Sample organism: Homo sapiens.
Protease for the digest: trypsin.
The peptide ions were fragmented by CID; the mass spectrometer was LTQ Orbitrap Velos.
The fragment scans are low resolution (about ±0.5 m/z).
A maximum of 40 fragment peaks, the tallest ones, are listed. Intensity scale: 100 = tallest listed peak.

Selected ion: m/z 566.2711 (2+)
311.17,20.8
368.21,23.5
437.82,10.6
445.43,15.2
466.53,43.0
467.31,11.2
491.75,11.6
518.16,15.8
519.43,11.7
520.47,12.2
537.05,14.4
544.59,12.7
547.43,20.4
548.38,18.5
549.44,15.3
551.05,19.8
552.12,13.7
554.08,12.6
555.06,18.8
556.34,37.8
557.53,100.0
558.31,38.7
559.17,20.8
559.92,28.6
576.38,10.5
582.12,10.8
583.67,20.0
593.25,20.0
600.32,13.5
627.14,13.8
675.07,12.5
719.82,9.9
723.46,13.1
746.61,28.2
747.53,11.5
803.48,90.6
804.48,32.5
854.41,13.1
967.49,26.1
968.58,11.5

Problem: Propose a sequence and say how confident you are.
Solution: {"EAGAGPEEMLK": "near certain"}

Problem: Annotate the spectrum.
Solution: 557.53 prec-H2O^2 | 803.48 y7 | 466.53 y9^2 | 804.48 y7 M+1 | 746.61 y6 | 967.49 b10-H2O | 368.21 b5-H2O | 311.17 b4-H2O | 854.41 b9-H2O | 520.47 y4 | 747.53 y6 M+1 | 968.58 b10-H2O M+1 | 437.82 y8^2

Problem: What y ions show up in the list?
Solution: y4, y6, y7, y8 and y9.

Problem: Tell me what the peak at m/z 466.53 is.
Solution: The ion y9^2 gives the peak at m/z 466.53; it corresponds to the last 9 residues (GAGPEEMLK), charge 2+.

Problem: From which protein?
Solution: B-cell CLL/lymphoma 9 protein (BCL9, O00512), residues 739 to 749.